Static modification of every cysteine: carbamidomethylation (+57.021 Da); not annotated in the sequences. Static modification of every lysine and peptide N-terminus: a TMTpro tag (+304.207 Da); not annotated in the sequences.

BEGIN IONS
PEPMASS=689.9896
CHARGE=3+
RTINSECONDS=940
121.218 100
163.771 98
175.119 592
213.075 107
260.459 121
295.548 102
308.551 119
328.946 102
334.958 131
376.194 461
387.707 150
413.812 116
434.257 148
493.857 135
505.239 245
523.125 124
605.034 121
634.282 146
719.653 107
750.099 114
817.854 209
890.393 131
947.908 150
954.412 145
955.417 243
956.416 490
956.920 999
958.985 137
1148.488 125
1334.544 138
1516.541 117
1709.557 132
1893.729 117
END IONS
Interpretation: EGSRGEEEAGQEEGGSR
Match confidence: 0.99
Mods: only the fixed ones; Molecular formula: C74[13C]7H131N25[15N]2O36; Calculated mass: 2066.9426 Da; Precursor mass error: +2.1 ppm; Explained intensity: 36%; Bond coverage: 8 of 16; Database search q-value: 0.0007; Observed mass: 2066.947 Da
Ion assignments: {"y1": 175.119, "y4": 376.194, "y5": 505.239, "y16^2": 817.854, "b5-NH3^2": 387.707, "b1": 434.257, "y6": 634.282, "y13": 1334.544, "y9": 890.393, "y11": 1148.488}

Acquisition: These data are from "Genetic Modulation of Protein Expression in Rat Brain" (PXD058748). The sample is from Rattus norvegicus. Sample conditions: material: whole brain. Proteins were proteolysed with trypsin. Peptides were fragmented with HCD and the spectra were recorded on Orbitrap Fusion.